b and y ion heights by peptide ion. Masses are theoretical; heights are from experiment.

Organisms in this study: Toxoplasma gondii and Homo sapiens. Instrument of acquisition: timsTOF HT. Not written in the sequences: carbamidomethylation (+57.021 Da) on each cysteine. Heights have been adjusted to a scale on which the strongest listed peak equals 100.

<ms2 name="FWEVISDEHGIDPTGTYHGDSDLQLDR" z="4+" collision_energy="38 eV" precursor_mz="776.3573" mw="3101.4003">
<Mz>334.155 380.203 403.230 463.198 562.266 578.273 644.373 657.312 659.805 710.329 738.839 789.363 813.875 837.890 846.432 895.403 961.458 980.456 1006.452 1018.480 1048.985 1113.506 1155.539 1171.020 1214.536 1674.772</Mz>
<I>84 57 37 34 28 61 51 55 32 48 72 38 43 100 69 34 38 46 31 33 43 48 40 45 60 38</I>
<assignment>"b2" "y6^2+" "y3" "b3" "b4" "y10^2+" "y5" "b11^2+" "y11^2+" "y12^2+" "y13^2+" "y14^2+" "b14^2+" "y15^2+" "y7" "y16^2+" "y8" "y18^2+" "b8" "y9" "y19^2+" "y20^2+" "y10" "y21^2+" "y22^2+" "y15"</assignment>
</ms2>

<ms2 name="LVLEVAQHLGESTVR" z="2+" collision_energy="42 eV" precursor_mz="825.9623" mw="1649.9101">
<Mz>326.244 375.235 455.286 462.267 554.355 591.310 625.392 648.331 761.415 890.509 898.474 1003.594 1026.533 1097.570 1189.658 1196.638</Mz>
<I>42 33 88 41 55 37 40 72 89 48 100 80 64 51 47 52</I>
<assignment>"b3" "y3" "b4" "y4" "b5" "y5" "b6" "y6" "y7" "b8" "y8" "b9" "y9" "y10" "b11" "y11"</assignment>
</ms2>

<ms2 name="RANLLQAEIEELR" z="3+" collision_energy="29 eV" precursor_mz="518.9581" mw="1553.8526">
<Mz>284.682 342.188 348.711 384.230 417.246 455.272 546.288 568.357 659.372 696.415 788.415 859.452 896.495</Mz>
<I>38 34 24 29 45 39 100 38 27 30 36 30 43</I>
<assignment>"b5^2+" "b3" "b6^2+" "b7^2+" "y3" "b4" "y4" "b5" "y5" "b6" "y6" "y7" "b8"</assignment>
</ms2>

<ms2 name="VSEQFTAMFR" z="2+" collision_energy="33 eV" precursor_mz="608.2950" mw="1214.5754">
<Mz>444.209 453.228 524.265 625.313 772.381 900.440 1029.482 1116.514</Mz>
<I>57 77 98 100 82 84 61 75</I>
<assignment>"b4" "y3" "y4" "y5" "y6" "y7" "y8" "y9"</assignment>
</ms2>

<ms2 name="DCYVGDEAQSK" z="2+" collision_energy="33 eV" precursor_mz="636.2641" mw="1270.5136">
<Mz>276.065 433.241 439.128 538.197 734.332 833.400 996.463</Mz>
<I>49 36 41 42 100 28 28</I>
<assignment>"b2" "y4" "b3" "b4" "y7" "y8" "y9"</assignment>
</ms2>

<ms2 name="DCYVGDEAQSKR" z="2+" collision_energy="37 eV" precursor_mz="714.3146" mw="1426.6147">
<Mz>276.065 439.128 518.305 538.197 718.384 833.411 890.433 989.501 1152.564</Mz>
<I>98 100 46 52 76 59 72 59 69</I>
<assignment>"b2" "b3" "y4" "b4" "y6" "y7" "y8" "y9" "y10"</assignment>
</ms2>

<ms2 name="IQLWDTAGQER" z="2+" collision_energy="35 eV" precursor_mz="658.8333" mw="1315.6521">
<Mz>242.150 304.162 355.234 432.220 489.242 541.313 560.279 656.340 661.326 776.353 962.433 1075.517</Mz>
<I>25 54 54 30 52 28 40 48 55 83 83 100</I>
<assignment>"b2" "y2" "b3" "y3" "y4" "b4" "y5" "b5" "y6" "y7" "y8" "y9"</assignment>
</ms2>

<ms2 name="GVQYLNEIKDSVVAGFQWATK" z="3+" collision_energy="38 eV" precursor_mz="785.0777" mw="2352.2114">
<Mz>319.198 448.219 624.317 633.336 775.422 780.404 837.425 908.462 953.507 1007.531 1035.039 1045.568 1247.627</Mz>
<I>51 69 63 73 53 37 88 49 51 39 100 61 51</I>
<assignment>"y3" "b4" "b11^2+" "y5" "y14^2+" "y6" "y7" "y8" "y17^2+" "y9" "y18^2+" "b9" "b11"</assignment>
</ms2>

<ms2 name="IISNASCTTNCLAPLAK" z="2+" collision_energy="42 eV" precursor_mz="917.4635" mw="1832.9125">
<Mz>428.287 499.287 499.324 772.439 847.398 886.482 948.445 987.529 1088.577 1248.608 1335.640 1406.640 1406.677</Mz>
<I>64 79 73 62 80 75 59 62 79 52 43 100 64</I>
<assignment>"y4" "b5" "y5" "y7" "b8" "y8" "b9" "y9" "y10" "y11" "y12" "b13" "y13"</assignment>
</ms2>

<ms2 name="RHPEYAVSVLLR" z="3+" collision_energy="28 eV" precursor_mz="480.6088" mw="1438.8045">
<Mz>260.635 288.203 294.167 342.167 377.685 401.287 470.735 500.355 520.263 520.270 573.830 587.388 683.326 686.456 754.363 757.493 920.556</Mz>
<I>21 17 30 20 34 37 23 78 72 66 30 100 27 98 36 67 13</I>
<assignment>"b4^2+" "y2" "b2" "b5^2+" "b6^2+" "y3" "b8^2+" "y4" "b4" "b9^2+" "y10^2+" "y5" "b5" "y6" "b6" "y7" "y8"</assignment>
</ms2>

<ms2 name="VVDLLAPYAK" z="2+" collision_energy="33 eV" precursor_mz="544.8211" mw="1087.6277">
<Mz>218.150 314.171 427.255 478.266 549.303 662.387 775.471 890.498</Mz>
<I>60 47 57 100 66 60 60 53</I>
<assignment>"y2" "b3" "b4" "y4" "y5" "y6" "y7" "y8"</assignment>
</ms2>

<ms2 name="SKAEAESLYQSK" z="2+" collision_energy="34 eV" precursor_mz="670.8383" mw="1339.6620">
<Mz>487.251 525.267 703.326 725.383 925.463 1054.505 1125.542</Mz>
<I>96 76 93 74 85 100 96</I>
<assignment>"b5" "y4" "b7" "y6" "y8" "y9" "y10"</assignment>
</ms2>

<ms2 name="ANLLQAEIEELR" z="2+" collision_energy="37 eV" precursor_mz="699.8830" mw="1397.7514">
<Mz>288.203 299.171 412.255 417.246 546.288 659.372 788.415 859.452 987.511 1100.595 1213.679</Mz>
<I>52 46 67 62 100 71 81 67 83 60 75</I>
<assignment>"y2" "b3" "b4" "y3" "y4" "y5" "y6" "y7" "y8" "y9" "y10"</assignment>
</ms2>